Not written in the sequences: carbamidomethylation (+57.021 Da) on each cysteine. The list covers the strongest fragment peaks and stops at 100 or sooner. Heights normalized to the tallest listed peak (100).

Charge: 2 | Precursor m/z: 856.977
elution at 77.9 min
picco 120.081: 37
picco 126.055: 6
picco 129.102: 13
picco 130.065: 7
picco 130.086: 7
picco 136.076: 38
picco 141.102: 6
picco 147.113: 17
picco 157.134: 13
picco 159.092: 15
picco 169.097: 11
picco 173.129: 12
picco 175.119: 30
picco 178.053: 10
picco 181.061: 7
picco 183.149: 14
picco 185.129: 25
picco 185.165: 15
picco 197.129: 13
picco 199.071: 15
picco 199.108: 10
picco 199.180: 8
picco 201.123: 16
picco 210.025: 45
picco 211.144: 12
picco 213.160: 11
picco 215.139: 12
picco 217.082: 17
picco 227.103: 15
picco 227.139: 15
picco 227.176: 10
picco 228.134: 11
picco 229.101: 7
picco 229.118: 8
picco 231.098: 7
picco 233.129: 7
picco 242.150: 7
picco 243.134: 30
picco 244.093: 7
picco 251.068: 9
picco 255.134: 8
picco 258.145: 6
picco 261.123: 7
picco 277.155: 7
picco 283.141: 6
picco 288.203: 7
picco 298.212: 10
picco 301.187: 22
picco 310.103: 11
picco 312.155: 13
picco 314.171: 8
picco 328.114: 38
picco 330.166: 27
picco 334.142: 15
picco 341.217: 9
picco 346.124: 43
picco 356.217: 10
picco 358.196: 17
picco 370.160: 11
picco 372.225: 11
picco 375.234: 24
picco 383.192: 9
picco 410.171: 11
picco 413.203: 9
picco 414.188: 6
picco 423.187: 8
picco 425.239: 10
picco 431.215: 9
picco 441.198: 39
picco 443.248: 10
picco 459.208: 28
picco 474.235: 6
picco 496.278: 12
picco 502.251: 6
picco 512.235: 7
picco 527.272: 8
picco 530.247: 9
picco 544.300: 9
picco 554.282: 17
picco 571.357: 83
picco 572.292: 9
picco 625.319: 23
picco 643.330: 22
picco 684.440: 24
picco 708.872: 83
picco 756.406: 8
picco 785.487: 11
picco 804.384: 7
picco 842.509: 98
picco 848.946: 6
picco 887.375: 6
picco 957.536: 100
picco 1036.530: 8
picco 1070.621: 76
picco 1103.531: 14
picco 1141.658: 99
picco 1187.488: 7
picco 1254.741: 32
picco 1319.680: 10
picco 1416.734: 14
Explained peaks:
m/z 175.12: y1 +R
m/z 288.20: y2 +I
m/z 375.23: y3 +S
m/z 571.36: y5 +PV
m/z 684.44: y6 +L
m/z 785.49: y7 +T
m/z 842.51: y8 +G
m/z 957.54: y9 +D
m/z 1070.62: y10 +L
m/z 1141.66: y11 +A
m/z 1254.74: y12 +L
m/z 217.08: b2 +ES
m/z 346.12: b3 +E
m/z 459.21: b4 +L
m/z 572.29: b5 +L
m/z 643.33: b6 +A
m/z 199.07: b2-H2O
m/z 328.11: b3-H2O
m/z 441.20: b4-H2O
m/z 554.28: b5-H2O
m/z 625.32: b6-H2O
m/z 431.22: a4
m/z 544.30: a5
m/z 157.13: internal LA-CO
m/z 173.13: internal SI-CO
m/z 183.15: internal LP-CO
m/z 185.13: internal LA
m/z 197.13: internal PV
m/z 199.18: internal LL-CO
m/z 201.12: internal SI
m/z 211.14: internal LP
m/z 215.14: internal TL
m/z 227.18: internal LL
m/z 229.12: internal LD
m/z 243.13: internal EL
m/z 298.21: internal LLA
m/z 312.16: internal SEL-H2O
m/z 330.17: internal SEL
m/z 356.22: internal ELL
m/z 443.25: internal SELL
Best candidate: ESELLALDGTLPVSIR
Estimated probability: 99%
Modifications: none; Calculated monoisotopic mass: 1711.9356 Da; Matched intensity: 60%; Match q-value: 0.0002; Organism: Porites lobata

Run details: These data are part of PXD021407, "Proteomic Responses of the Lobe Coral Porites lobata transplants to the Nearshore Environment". The material is from Porites lobata. Sample details: material: coral fragment; extract: host S9 post-mitochondrial protein fraction, tryptic digest. Proteolysis was carried out with trypsin. The mass spectrometer used was Q Exactive, with HCD as the fragmentation method.